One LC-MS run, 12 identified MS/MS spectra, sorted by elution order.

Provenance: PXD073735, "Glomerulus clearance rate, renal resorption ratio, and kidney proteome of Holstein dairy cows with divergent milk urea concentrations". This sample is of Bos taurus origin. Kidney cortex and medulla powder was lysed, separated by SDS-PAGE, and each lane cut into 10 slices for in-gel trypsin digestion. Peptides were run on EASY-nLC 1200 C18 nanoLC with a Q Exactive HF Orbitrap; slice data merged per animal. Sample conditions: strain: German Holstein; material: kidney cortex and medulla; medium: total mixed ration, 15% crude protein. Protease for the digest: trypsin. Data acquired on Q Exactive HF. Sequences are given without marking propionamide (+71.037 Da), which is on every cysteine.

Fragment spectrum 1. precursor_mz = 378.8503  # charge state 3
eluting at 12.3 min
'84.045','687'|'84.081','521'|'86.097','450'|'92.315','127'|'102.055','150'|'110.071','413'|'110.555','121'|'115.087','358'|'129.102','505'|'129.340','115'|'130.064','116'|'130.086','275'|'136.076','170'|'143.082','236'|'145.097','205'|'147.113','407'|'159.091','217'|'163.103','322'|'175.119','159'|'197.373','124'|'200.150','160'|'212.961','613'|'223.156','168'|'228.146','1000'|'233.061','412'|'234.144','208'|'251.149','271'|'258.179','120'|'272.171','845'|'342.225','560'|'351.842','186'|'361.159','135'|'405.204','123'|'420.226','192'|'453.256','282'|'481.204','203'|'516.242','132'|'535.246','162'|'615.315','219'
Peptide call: RAPQM(ox)DWSK [0.99]
Calculated mass: 1133.5288 Da; From protein: Na(+)/H(+) exchange regulatory cofactor NHE-RF1 (NHERF1, Q3SZK8); Position in protein: 352-360; Species: Bos taurus
Explained peaks: imm(Q-NH3) at 84.045; imm(K-NH3) at 84.081; y1-H2O at 129.102; y1-NH3 at 130.086; y1 at 147.113; imm(W) at 159.091; b3^2 at 163.103; a2 at 200.150; b2 at 228.146; y2 at 234.144; y3 at 420.226; b4 at 453.256; y8-NH3^2 at 481.204; y4 at 535.246

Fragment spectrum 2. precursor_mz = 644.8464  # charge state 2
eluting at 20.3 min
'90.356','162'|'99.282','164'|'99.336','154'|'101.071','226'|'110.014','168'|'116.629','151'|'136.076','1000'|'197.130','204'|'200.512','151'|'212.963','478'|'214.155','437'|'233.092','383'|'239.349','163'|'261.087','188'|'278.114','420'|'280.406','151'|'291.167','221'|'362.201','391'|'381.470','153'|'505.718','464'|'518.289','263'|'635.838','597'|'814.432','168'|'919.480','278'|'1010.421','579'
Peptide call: QLQSNTVGVAGSK [0.90]
Calculated mass: 1287.6783 Da; From protein: Peroxisomal ATPase PEX1 (PEX1, E1BPU3); Position in protein: 216-228; Species: Bos taurus
Explained peaks: a1 at 101.071; a2 at 214.155; y3 at 291.167; y4 at 362.201; y6 at 518.289; prec-H2O^2 at 635.838; y9-H2O at 814.432; y10 at 919.480

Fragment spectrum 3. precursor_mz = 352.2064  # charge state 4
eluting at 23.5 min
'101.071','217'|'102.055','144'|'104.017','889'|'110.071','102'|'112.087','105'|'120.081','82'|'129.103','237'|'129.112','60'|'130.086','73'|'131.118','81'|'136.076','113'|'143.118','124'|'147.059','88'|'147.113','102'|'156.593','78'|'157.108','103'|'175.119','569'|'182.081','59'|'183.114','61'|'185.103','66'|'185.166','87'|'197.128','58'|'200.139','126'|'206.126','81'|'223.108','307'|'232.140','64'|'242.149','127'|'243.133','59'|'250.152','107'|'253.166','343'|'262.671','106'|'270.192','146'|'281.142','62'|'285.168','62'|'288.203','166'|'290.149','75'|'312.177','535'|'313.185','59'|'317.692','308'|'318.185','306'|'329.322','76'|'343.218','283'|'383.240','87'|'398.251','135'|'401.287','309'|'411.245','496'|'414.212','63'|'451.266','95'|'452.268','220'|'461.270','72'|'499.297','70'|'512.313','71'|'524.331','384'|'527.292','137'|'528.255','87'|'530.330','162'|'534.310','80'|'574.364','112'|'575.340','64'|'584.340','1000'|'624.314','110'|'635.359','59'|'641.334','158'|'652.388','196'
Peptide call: LRQENLQLVHR [0.99]
Calculated mass: 1404.7950 Da; From protein: Rab11 family-interacting protein 3 (RAB11FIP3, A0A3Q1LHY8); Position in protein: 475-485; Species: Bos taurus
Explained peaks: imm(Q) at 101.071; imm(E) at 102.055; imm(H) at 110.071; imm(R-NH3) at 112.087; imm(R) at 129.112; y2^2 at 156.593; y1-H2O at 157.108; y1 at 175.119; y3^2 at 206.126; b2-NH3 at 253.166; y4^2 at 262.671; b2 at 270.192; y2 at 312.177; y5-NH3^2 at 318.185; y6^2 at 383.240; b3 at 398.251; y3 at 411.245; int(RQE) at 414.212; a4 at 499.297; y4 at 524.331; b4 at 527.292; int(RQEN) at 528.255; b5-NH3 at 624.314; y5-NH3 at 635.359; b5 at 641.334; y5 at 652.388

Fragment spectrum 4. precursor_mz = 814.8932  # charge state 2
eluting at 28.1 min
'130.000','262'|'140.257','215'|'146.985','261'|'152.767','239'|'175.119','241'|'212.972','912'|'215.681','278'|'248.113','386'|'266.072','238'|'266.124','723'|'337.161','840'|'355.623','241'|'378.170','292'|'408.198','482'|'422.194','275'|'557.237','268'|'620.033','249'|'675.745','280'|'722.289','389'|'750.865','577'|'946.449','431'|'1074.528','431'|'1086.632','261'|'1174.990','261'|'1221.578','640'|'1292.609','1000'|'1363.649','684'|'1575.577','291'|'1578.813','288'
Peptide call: GAHAAFQADVSEAGAAR [0.90]
Calculated mass: 1627.7703 Da; From protein: (3R)-3-hydroxyacyl-CoA dehydrogenase (HSD17B8, A0AAF6DLJ3); Position in protein: 65-81; Species: Bos taurus
Explained peaks: y1 at 175.119; b3-H2O at 248.113; b3 at 266.124; b4 at 337.161; b5 at 408.198; y15^2 at 750.865; y10 at 946.449; y11 at 1074.528; y12 at 1221.578; y13 at 1292.609; y14 at 1363.649

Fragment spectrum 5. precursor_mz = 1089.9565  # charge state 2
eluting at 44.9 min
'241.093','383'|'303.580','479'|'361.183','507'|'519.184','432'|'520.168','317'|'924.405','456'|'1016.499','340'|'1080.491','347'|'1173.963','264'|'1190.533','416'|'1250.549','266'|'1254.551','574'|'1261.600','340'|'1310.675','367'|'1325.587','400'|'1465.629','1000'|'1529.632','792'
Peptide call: NGSYDIGM(ox)ACGVESM(ox)SLADR [0.90]
Calculated mass: 2177.9028 Da; From protein: Acetyl-CoA acyltransferase 1 (ACAA1, Q3ZC41); Position in protein: 139-158; Species: Bos taurus
Explained peaks: b3-H2O at 241.093; y3 at 361.183; b5-H2O at 519.184; b5-NH3 at 520.168; y8 at 924.405; y10-CH4SO at 1016.499; y10 at 1080.491; y11 at 1254.551; y12 at 1325.587; y14-CH4SO at 1465.629; y14 at 1529.632

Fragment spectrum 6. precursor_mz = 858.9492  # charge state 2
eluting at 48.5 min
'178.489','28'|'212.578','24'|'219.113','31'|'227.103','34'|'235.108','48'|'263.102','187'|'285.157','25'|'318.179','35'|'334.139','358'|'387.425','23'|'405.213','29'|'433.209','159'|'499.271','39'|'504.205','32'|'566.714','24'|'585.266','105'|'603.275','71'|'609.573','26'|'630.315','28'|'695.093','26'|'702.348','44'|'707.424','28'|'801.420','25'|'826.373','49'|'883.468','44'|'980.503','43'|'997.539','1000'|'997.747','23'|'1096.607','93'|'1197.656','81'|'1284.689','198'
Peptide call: DFAVSTVPVTSTSHLR [0.90]
Calculated mass: 1715.8842 Da; From protein: Putative hydrolase DDAH2 (DDAH2, Q3SX44); Position in protein: 158-173; Species: Bos taurus
Explained peaks: int(FA) at 219.113; a2 at 235.108; b2 at 263.102; int(FAV) at 318.179; b3 at 334.139; a4 at 405.213; b4 at 433.209; y9^2 at 499.271; b6-H2O at 603.275; b7-H2O at 702.348; y7 at 801.420; y8-NH3 at 883.468; y9 at 997.539; y10 at 1096.607; y11 at 1197.656; y12 at 1284.689

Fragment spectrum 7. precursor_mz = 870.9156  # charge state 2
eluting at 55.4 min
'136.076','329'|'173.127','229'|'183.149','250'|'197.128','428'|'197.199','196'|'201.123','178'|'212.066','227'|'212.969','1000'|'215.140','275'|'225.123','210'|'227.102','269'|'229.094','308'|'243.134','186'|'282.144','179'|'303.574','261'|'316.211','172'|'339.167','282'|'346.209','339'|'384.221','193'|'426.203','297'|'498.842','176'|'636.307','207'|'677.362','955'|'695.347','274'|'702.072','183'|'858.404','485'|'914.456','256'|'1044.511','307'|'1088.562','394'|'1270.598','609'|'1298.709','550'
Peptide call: EINNPESVYYWAQK [0.90]
Calculated mass: 1739.8155 Da; From protein: Deoxyhypusine synthase (DHPS, Q6EWQ6); Position in protein: 213-226; Species: Bos taurus
Explained peaks: imm(Y) at 136.076; a2 at 215.140; b2-H2O at 225.123; b2 at 243.134; b3-H2O at 339.167; y3 at 346.209; int(VYY) at 426.203; y5 at 695.347; y6 at 858.404; y8 at 1044.511; y10 at 1270.598

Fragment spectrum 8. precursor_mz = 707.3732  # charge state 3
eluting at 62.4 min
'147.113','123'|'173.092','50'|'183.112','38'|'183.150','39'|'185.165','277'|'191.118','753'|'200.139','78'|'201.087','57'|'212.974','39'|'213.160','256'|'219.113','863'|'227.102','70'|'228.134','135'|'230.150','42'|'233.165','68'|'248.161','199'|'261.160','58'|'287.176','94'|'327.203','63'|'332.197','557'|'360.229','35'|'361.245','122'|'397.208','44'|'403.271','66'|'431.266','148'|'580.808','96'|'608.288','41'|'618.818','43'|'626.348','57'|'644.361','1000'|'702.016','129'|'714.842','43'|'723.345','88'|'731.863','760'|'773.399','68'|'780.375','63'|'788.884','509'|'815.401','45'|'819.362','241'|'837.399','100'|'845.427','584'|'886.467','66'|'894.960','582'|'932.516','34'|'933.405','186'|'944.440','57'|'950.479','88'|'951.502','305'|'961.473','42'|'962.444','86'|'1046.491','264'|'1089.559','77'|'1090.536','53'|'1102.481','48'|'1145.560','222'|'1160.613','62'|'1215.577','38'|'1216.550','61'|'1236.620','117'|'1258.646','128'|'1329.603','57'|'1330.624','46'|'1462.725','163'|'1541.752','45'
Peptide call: AFIVLNPEFSSRDPGELTK [0.99]
Calculated mass: 2119.0950 Da; From protein: Acyl-coenzyme A synthetase ACSM1, mitochondrial (ACSM1, Q9BEA2); Position in protein: 513-531; Species: Bos taurus
Explained peaks: y1 at 147.113; int(IV-CO) at 185.165; a2 at 191.118; int(LN-CO) at 200.139; int(IV) at 213.160; b2 at 219.113; int(PE) at 227.102; int(LN) at 228.134; y2-H2O at 230.150; int(FI-CO) at 233.165; y2 at 248.161; int(FI) at 261.160; int(VLN) at 327.203; b3 at 332.197; int(FIV) at 360.229; y3 at 361.245; int(PGEL) at 397.208; a4 at 403.271; b4 at 431.266; y11^2 at 618.818; y6-H2O at 626.348; y6 at 644.361; y13-NH3^2 at 723.345; y13^2 at 731.863; y14-NH3^2 at 780.375; y14^2 at 788.884; y15^2 at 845.427; y16^2 at 894.960; y17^2 at 951.502; y10 at 1089.559; y11 at 1236.620; y13 at 1462.725
Likely also present: EAVEKEFEPLLNWM(ox)KDK [z=3] - b2 at 201.087; y6 at 837.399; y7 at 950.479; b8 at 962.444; y9 at 1160.613

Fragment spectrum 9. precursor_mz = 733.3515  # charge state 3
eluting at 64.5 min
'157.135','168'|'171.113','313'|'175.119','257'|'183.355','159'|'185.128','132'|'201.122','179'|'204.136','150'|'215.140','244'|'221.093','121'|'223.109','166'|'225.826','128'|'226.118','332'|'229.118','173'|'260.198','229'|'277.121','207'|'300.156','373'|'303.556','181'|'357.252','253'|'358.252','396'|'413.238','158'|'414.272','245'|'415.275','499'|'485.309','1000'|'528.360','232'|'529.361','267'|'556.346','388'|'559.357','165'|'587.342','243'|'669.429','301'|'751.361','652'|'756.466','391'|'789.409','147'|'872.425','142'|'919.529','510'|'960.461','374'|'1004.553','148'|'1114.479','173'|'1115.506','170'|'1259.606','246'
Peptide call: AVEILAQEMVTDM(ox)PSSFEGK [0.85]
Calculated mass: 2197.0283 Da; From protein: Sterol carrier protein 2 (SCP2, P07857); Position in protein: 250-269; Species: Bos taurus
Explained peaks: b2 at 171.113; y2 at 204.136; b3 at 300.156; b4 at 413.238; y7 at 751.361; y10 at 1114.479

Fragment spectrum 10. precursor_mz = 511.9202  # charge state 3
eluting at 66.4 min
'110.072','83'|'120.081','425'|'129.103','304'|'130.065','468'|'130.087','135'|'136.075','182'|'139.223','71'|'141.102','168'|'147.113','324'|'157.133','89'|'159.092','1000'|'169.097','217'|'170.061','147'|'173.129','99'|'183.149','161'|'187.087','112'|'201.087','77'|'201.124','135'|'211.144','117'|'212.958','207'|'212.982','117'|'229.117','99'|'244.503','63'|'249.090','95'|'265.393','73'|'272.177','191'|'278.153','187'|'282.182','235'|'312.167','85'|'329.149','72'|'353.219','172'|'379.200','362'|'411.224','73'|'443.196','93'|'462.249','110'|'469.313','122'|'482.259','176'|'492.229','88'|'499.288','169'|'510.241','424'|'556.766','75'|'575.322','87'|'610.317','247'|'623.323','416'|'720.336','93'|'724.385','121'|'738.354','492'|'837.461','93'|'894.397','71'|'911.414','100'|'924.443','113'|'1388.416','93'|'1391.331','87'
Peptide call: APLAEQWDLMTMK [0.99]
Calculated mass: 1532.7367 Da; From protein: Amine oxidase [flavin-containing] B (MAOB, P56560); Position in protein: 137-149; Species: Bos taurus
Explained peaks: y1-H2O at 129.103; y1-NH3 at 130.087; a2 at 141.102; y1 at 147.113; imm(W) at 159.092; b2 at 169.097; int(PL-CO) at 183.149; int(AE) at 201.087; int(DL-CO) at 201.124; int(PL) at 211.144; int(DL) at 229.117; y2 at 278.153; b3 at 282.182; y5^2 at 312.167; b4 at 353.219; y3 at 379.200; int(PLAE) at 411.224; b5 at 482.259; y4-H2O at 492.229; y4 at 510.241; b6 at 610.317; y5 at 623.323; y6-H2O at 720.336; y6 at 738.354; b8-NH3 at 894.397; b8 at 911.414; y7 at 924.443

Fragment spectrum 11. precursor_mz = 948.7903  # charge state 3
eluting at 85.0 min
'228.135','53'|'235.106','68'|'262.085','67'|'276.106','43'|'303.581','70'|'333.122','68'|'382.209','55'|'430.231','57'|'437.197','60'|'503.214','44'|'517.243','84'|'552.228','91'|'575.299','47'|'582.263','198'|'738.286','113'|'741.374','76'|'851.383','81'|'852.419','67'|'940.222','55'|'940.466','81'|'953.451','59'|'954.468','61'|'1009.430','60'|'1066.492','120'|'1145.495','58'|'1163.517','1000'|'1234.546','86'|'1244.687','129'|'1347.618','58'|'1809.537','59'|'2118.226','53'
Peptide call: YAETLFDILVAGGM(ox)LAPGGTLADDMMR [0.90]
Calculated mass: 2843.3544 Da; From protein: Basic leucine zipper and W2 domains 1 (BZW1, A0AAA9TEV8); Position in protein: 66-92; Species: Bos taurus
Explained peaks: int(VAG) at 228.135; b2 at 235.106; int(GGM(ox)) at 262.085; int(AGGM(ox)) at 333.122; y3 at 437.197; y4 at 552.228; y11^2 at 582.263; y6 at 738.286; y7 at 851.383; b8 at 953.451; y9 at 1009.430; y11-H2O at 1145.495; y11 at 1163.517; y12 at 1234.546; y13 at 1347.618

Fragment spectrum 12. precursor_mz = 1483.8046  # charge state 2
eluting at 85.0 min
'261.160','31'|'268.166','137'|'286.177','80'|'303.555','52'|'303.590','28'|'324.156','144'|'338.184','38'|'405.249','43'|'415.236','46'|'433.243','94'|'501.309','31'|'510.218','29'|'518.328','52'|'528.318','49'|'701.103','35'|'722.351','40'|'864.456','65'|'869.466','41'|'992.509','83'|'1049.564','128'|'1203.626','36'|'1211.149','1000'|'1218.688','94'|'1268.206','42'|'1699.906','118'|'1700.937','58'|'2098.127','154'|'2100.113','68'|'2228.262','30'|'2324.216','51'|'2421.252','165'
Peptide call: ATLFLPPEPGPFPGIVDILGAGGGLLEYR [0.90]
Calculated mass: 2965.5953 Da; From protein: ACOT2 protein (ACOT2, A6QQA9); Position in protein: 189-217; Species: Bos taurus
Explained peaks: int(LF) at 261.160; b3-H2O at 268.166; b3 at 286.177; int(PPE) at 324.156; y2 at 338.184; a4 at 405.249; b4-H2O at 415.236; b4 at 433.243; b5-H2O at 528.318; y8 at 864.456; b8 at 869.466; y10 at 992.509; y21^2 at 1049.564; y24^2 at 1211.149; y12 at 1218.688; y17 at 1699.906; y21 at 2098.127; y23 at 2324.216; y24 at 2421.252